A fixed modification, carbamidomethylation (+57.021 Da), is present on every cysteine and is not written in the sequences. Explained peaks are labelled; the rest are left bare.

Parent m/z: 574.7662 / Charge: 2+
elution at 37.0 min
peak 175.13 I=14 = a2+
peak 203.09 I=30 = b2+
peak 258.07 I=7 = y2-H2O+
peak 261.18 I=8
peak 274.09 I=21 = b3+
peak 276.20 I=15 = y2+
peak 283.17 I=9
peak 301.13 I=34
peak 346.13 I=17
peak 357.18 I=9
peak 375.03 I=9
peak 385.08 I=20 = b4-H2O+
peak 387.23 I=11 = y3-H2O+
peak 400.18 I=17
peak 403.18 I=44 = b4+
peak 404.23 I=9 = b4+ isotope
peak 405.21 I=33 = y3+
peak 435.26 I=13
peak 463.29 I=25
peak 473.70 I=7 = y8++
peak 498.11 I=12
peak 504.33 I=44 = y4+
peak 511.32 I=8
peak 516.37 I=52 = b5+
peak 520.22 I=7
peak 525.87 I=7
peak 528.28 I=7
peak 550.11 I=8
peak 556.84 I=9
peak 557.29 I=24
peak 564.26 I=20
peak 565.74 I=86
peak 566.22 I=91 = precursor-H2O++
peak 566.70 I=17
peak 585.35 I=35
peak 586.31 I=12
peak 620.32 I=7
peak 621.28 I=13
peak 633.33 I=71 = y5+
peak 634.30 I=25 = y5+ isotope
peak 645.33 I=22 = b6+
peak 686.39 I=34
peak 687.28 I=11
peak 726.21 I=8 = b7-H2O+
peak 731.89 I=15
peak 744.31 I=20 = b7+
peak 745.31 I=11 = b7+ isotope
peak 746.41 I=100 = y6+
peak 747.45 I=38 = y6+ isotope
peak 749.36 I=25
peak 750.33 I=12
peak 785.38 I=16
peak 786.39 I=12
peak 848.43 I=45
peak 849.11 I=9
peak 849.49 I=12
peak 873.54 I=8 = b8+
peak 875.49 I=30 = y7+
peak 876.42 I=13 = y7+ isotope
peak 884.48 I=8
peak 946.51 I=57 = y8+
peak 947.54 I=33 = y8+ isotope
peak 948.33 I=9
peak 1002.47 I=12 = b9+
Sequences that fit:
#1 SDAELEVEEK: confident
Mass error: -5.8 ppm
Intensity explained: 58%
Bonds covered: 8 of 9
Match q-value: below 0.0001
Protein's organism: Prymnesium parvum
Order taken from the database: S1-D2

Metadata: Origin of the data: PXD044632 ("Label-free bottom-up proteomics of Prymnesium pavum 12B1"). Organism: Prymnesium parvum. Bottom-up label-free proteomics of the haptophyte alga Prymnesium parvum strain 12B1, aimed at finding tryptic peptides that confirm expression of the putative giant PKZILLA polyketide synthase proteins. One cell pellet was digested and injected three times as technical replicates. Sample conditions: strain: 12B1; material: lyophilized cell pellet; extract: tryptic peptides (urea/SDS lysate). Proteins were subjected to digestion with trypsin. Fragmentation by CID; spectra measured on Orbitrap Fusion. Fragment m/z values are accurate only to about 0.5.